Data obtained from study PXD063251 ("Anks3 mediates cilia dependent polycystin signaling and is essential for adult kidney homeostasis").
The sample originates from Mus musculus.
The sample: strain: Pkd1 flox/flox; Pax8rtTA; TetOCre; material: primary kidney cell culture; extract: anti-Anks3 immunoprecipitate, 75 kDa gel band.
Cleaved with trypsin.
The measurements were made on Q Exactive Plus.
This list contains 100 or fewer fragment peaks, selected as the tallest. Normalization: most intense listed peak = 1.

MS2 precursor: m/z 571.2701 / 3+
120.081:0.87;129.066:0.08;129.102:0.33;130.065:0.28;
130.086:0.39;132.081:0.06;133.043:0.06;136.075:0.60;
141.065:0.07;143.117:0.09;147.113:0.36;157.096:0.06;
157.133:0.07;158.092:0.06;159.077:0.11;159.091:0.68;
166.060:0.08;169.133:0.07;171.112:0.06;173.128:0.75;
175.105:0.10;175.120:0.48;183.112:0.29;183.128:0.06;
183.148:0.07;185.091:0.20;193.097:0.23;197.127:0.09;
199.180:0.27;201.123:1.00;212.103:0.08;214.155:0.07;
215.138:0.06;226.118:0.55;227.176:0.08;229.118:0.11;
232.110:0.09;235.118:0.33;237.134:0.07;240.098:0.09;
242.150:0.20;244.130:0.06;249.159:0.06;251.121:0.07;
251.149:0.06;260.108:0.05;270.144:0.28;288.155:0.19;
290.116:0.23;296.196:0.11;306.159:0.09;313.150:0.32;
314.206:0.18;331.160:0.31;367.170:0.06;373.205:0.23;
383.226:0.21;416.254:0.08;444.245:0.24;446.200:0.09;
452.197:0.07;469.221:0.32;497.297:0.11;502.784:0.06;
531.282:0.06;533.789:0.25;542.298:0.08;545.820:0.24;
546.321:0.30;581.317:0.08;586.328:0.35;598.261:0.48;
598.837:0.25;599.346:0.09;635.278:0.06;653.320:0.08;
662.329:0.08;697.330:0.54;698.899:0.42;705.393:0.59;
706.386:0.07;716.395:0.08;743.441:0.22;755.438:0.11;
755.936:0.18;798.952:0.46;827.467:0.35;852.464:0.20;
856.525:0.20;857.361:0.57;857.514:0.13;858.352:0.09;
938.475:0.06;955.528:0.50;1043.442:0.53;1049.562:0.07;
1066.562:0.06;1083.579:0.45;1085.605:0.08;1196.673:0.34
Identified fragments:
mz,ion
175.12,y1 +R
306.16,y2 +M
469.22,y3 +Y
598.26,y4 +E
697.33,y5 +V
857.36,y6 +C[+57.0215]
1043.44,y7 +W
331.16,b3 +TTQ
444.25,b4 +I
158.09,y1-17
452.20,y3-17
185.09,b2-18
313.15,b3-18
175.11,a2
133.04,immonium C(cam)
136.08,immonium Y
159.09,immonium W
Top candidate: TTQIPQWC[+57.0215]VEYMR (prob. 99%)
Modifications: carbamidomethylation on C8
Theoretical neutral mass: 1710.7858 Da
Mass error: +1.6 ppm
Bonds covered: 9 of 12
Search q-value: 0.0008
Measured neutral mass: 1710.788 Da